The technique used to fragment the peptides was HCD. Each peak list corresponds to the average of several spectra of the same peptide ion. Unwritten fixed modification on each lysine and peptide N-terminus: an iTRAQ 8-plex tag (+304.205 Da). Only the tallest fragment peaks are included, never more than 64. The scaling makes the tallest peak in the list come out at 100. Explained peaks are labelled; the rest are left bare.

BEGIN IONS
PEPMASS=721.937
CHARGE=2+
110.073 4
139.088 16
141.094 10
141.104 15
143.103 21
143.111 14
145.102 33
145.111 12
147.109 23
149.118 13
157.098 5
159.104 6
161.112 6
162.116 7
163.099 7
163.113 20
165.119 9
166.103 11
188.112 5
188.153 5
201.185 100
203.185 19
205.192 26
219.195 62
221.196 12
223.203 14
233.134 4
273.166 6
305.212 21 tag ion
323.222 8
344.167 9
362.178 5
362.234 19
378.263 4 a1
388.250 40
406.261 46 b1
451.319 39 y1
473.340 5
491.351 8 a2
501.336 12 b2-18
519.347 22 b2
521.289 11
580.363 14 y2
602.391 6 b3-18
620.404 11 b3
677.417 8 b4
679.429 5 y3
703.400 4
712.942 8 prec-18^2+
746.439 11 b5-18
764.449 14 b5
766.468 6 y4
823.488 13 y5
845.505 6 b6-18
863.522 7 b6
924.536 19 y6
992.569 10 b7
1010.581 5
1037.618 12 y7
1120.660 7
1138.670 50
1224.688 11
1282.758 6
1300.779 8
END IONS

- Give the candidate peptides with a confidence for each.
  TITGSVEK, 99%

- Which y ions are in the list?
  y1, y2, y3, y4, y5, y6 and y7.